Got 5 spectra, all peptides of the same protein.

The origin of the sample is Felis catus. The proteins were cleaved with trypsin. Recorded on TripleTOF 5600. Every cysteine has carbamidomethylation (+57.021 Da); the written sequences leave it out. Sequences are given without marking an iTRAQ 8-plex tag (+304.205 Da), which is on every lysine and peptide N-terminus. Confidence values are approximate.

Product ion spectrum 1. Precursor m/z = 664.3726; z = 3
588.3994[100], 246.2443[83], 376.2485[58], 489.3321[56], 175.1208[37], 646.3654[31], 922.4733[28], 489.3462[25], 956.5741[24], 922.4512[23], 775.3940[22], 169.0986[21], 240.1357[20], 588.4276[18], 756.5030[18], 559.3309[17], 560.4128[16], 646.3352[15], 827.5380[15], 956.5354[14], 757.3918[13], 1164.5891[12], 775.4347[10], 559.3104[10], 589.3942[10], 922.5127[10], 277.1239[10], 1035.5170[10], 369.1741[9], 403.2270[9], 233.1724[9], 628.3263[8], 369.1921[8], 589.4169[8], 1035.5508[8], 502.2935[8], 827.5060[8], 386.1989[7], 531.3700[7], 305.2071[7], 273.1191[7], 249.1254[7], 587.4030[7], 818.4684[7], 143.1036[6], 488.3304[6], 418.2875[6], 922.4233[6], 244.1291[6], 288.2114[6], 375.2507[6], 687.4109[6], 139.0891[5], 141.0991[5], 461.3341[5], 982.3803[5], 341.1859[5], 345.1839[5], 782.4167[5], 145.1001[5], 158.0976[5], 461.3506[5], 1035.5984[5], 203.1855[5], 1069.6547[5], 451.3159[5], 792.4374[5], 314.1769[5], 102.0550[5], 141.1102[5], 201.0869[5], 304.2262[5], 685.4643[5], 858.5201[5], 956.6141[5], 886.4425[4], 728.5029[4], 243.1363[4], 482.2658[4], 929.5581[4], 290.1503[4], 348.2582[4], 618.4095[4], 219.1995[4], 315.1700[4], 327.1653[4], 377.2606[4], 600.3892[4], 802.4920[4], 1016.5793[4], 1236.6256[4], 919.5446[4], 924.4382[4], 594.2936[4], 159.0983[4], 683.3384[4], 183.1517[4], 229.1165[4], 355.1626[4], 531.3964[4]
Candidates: {"ALVPAAELFESGVIDR": 0.99}
What each peak is: 175.1208 [y1], 290.1503 [y2], 403.2270 [y3], 502.2935 [y4], 559.3104 [y5], 775.3940 [y7], 922.4733 [y8], 1035.5508 [y9], 1164.5891 [y10], 376.2485 [b1], 489.3321 [b2], 588.3994 [b3], 685.4643 [b4], 756.5030 [b5], 827.5380 [b6], 956.5741 [b7], 1069.6547 [b8], 273.1191 [y2-NH3], 386.1989 [y3-NH3], 243.1363 [y4-NH3(2+)], 315.1700 [y6-NH3(2+)], 757.3918 [y7-H2O], 348.2582 [a1], 461.3341 [a2], 560.4128 [a3], 169.0986 [PA internal], 201.0869 [AE internal], 229.1165 [ID internal], 240.1357 [PAA internal], 244.1291 [SGV internal], 369.1741 [PAAE internal], 102.0550 [imm. E]

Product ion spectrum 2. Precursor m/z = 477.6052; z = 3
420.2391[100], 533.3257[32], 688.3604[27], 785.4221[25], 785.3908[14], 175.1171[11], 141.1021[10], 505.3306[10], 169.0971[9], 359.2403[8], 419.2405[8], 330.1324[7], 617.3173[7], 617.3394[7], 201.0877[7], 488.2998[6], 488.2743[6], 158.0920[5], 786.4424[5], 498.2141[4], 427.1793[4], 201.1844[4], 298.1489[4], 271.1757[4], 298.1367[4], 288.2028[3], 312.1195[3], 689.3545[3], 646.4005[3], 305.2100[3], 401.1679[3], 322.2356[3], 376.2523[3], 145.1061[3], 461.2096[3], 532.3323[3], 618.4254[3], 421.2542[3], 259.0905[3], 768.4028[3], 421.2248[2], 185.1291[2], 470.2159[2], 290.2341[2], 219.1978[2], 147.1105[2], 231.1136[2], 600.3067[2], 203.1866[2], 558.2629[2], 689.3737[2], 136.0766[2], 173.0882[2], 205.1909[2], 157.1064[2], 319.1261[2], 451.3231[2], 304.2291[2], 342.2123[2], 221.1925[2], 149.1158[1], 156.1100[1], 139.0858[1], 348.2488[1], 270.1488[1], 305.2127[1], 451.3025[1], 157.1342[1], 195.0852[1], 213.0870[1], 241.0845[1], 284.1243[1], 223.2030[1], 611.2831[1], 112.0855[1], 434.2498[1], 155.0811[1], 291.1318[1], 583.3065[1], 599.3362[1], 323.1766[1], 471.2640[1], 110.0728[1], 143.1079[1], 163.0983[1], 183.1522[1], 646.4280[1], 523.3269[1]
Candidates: {"DLIPAEEALR": 0.99}
What each peak is: 175.1171 [y1], 288.2028 [y2], 359.2403 [y3], 488.2743 [y4], 617.3173 [y5], 688.3604 [y6], 785.4221 [y7], 420.2391 [b1], 533.3257 [b2], 646.4005 [b3], 157.1064 [y1-H2O], 158.0920 [y1-NH3], 271.1757 [y2-NH3], 342.2123 [y3-NH3], 471.2640 [y4-NH3], 600.3067 [y5-NH3], 768.4028 [y7-NH3], 505.3306 [a2], 141.1021 [PA-CO internal], 157.1342 [AL-CO internal], 169.0971 [PA internal], 185.1291 [AL internal], 201.0877 [AE internal], 259.0905 [EE internal], 298.1367 [PAE internal], 401.1679 [AEEA internal], 427.1793 [PAEE internal], 112.0855 [imm. R-NH3], 305.2127 [cleaved tag]

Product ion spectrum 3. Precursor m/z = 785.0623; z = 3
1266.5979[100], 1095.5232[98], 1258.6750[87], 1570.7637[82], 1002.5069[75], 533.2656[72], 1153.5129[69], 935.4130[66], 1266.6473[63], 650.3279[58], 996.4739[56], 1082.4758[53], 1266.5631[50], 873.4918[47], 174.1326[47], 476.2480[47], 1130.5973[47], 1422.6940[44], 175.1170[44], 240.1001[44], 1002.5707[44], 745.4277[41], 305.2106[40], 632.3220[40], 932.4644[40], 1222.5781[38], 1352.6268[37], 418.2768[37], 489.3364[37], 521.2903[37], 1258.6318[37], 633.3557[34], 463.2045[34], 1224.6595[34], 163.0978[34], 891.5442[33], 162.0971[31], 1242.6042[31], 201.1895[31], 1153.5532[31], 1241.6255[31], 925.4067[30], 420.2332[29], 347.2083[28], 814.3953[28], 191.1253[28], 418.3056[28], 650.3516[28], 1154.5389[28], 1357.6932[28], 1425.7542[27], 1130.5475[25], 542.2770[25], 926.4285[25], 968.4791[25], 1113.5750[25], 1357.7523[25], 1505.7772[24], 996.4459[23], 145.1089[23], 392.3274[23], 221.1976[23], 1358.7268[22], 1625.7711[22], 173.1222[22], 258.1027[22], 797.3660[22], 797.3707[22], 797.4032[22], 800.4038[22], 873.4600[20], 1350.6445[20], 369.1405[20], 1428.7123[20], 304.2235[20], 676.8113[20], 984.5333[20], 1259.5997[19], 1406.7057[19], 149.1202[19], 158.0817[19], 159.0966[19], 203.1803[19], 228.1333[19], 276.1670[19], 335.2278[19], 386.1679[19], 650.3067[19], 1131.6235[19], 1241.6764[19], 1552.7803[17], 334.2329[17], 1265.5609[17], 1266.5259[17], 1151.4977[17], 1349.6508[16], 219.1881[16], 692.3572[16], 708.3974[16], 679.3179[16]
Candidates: {"SEEM[+15.9949]QAVQQEQLVQETR": 0.99}
What each peak is: 175.1170 [y1], 276.1670 [y2], 533.2656 [y4], 745.4277 [y6], 873.4918 [y7], 1002.5069 [y8], 1130.5973 [y9], 1258.6318 [y10], 1357.6932 [y11], 521.2903 [b2], 650.3279 [b3], 797.3660 [b4], 925.4067 [b5], 996.4739 [b6], 1095.5232 [b7], 1113.5750 [y9-NH3], 1241.6255 [y10-NH3], 632.3220 [b3-H2O], 932.4644 [b6-CH4SO], 386.1679 [QQE internal], 305.2106 [cleaved tag]

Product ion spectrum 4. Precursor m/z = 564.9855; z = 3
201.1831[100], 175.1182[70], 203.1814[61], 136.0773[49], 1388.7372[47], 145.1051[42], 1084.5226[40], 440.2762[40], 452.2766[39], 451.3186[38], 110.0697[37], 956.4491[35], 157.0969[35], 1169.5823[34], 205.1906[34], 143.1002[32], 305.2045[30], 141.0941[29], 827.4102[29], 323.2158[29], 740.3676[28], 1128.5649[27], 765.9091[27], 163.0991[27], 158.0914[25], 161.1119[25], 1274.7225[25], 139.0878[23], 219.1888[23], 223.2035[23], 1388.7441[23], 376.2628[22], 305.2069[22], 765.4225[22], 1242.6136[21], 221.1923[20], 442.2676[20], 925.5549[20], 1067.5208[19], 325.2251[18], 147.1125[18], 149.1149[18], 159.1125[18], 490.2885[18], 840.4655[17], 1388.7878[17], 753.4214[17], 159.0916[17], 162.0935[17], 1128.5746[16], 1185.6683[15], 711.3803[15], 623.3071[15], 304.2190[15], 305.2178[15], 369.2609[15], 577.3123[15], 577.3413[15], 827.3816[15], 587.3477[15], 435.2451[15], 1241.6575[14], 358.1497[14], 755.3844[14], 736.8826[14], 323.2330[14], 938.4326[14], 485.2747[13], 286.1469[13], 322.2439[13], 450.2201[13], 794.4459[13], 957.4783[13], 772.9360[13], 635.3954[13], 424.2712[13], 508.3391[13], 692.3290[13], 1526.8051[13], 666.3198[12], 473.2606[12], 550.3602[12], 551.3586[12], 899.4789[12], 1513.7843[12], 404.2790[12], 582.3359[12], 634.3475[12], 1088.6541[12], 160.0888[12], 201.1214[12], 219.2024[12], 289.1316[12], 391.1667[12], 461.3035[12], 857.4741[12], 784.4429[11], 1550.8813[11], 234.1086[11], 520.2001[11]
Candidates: {"KESYSALMR": 0.99}
What each peak is: 175.1182 [y1], 490.2885 [y4], 577.3123 [y5], 740.3676 [y6], 827.4102 [y7], 956.4491 [y8], 369.2609 [b1(2+)], 1274.7225 [b6], 158.0914 [y1-NH3], 289.1316 [y2-NH3], 473.2606 [y4-NH3], 938.4326 [y8-H2O], 1185.6683 [b5-H2O], 136.0773 [imm. Y]

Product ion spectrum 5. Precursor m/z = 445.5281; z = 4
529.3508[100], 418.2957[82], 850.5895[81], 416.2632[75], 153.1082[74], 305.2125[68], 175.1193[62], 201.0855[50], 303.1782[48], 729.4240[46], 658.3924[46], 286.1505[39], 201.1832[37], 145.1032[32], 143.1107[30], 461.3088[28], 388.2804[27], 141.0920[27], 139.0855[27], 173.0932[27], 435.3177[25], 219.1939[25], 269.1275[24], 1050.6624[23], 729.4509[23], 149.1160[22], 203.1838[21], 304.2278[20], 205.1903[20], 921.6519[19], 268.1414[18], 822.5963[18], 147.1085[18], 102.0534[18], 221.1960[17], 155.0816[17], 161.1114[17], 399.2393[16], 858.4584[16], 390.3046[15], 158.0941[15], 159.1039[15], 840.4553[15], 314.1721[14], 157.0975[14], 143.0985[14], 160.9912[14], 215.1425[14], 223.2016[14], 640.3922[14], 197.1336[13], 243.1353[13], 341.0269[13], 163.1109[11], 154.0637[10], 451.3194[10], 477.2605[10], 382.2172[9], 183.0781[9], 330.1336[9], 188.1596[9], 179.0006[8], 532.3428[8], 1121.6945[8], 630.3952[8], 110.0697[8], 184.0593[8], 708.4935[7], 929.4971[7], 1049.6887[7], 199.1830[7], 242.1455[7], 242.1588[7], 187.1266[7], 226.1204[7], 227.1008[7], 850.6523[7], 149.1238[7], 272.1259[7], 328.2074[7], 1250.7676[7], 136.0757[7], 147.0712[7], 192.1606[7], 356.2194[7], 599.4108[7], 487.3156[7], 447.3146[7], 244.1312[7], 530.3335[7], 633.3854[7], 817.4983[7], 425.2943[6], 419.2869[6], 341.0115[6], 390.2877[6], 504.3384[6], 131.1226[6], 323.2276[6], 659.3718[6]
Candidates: {"LKAEAELLQR": 0.99}
What each peak is: 175.1193 [y1], 303.1782 [y2], 416.2632 [y3], 529.3508 [y4], 658.3924 [y5], 729.4240 [y6], 858.4584 [y7], 929.4971 [y8], 418.2957 [b1], 850.5895 [b2], 921.6519 [b3], 1050.6624 [b4], 1121.6945 [b5], 1250.7676 [b6], 158.0941 [y1-NH3], 286.1505 [y2-NH3], 399.2393 [y3-NH3], 840.4553 [y7-H2O], 390.3046 [a1], 822.5963 [a2], 272.1259 [AEA internal], 314.1721 [AEL internal], 356.2194 [ELL internal], 633.3854 [KAE internal], 102.0534 [imm. E], 305.2125 [cleaved tag]

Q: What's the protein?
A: Plectin (PYGM, A0ABI7VTX6).